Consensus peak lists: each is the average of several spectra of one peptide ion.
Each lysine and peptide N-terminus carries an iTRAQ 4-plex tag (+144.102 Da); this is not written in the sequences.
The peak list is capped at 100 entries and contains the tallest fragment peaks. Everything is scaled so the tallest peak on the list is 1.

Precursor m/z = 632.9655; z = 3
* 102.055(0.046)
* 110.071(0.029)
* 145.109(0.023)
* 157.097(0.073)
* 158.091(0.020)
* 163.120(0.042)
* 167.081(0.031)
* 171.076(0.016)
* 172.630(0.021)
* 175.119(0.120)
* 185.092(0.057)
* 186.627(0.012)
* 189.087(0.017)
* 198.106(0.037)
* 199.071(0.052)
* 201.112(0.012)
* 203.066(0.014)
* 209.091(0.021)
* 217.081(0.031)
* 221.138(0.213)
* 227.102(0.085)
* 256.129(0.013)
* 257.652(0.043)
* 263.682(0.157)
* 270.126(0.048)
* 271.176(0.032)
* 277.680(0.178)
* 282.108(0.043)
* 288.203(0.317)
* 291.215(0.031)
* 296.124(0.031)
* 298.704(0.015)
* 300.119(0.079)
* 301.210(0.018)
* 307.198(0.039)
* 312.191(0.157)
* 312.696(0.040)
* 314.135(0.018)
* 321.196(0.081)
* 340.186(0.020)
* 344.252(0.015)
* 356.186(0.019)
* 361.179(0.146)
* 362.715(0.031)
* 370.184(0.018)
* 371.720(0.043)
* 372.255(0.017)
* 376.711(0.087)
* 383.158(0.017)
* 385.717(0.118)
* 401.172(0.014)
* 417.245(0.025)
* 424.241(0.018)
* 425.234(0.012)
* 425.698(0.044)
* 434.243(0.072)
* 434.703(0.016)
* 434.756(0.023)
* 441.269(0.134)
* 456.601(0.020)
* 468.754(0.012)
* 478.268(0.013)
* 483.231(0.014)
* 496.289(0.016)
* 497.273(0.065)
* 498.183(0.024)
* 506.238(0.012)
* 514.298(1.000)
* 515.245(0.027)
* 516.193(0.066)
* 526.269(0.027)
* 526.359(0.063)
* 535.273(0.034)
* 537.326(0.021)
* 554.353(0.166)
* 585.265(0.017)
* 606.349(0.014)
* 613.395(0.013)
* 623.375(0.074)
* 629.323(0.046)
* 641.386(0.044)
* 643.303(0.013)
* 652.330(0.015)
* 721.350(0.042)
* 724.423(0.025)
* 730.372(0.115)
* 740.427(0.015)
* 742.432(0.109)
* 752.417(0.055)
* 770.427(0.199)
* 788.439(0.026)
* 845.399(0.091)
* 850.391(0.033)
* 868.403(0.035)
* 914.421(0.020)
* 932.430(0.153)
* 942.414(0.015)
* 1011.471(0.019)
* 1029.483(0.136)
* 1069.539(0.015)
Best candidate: RAS[Phospho]ISEPSDTDPELR (confidence 99%)
Modified residues: phosphorylation on S3 | Chemical formula: C72[13C]3H126N22[15N]O32P | Calculated monoisotopic mass: 1895.8748 Da | Share of listed intensity explained: 77% | From protein: Serine/threonine-protein kinase 11-interacting protein (Stk11ip, Q3TAA7) | Protein positions: 386-400 | Protein's organism: Mus musculus | Order taken from the database: none
Labelled peaks:
514.298,y4
288.203,y2
221.138,b3-98^2
770.427,b6-98
277.680,b4-98^2
554.353,b4-98
932.430,y8
361.179,b5-18^2
1029.483,y9
441.269,b3-98
175.119,y1
385.717,b6-98^2
730.372,y6
845.399,y7
227.102,int EP
321.196,b5-98^2
300.119,int PSD
157.097,int PS-28
434.243,b7-98^2
516.193,int PSDTD
497.273,y4-17
185.092,int PS
199.071,int SE-18
270.126,b3^2
102.055,immonium E
629.323,y5
425.698,b6-18^2
641.386,b5-98
257.652,y4^2
282.108,int PSD-18
721.350,b5-18
868.403,b6
535.273,b9-98^2
850.391,b6-18
271.176,y2-17
217.081,int SE
296.124,int SEP-18
167.081,int PS-18
515.245,y9^2
417.245,y3
145.109,tag ion
209.091,int EP-18
914.421,y8-18
158.091,y1-17
340.186,int PEL
1011.471,y9-18
314.135,int SEP
301.210,b1
370.184,b5^2
189.087,int SE-28
434.703,b6^2
496.289,y4-18
344.252,a2
652.330,b4
1069.539,b9-98
401.172,int SEPS
483.231,b7^2
203.066,int SD
643.303,b11-98^2
186.627,b2^2
506.238,y9-18^2

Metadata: Sampled organism(s): Mus musculus. Peptide fragmentation: HCD.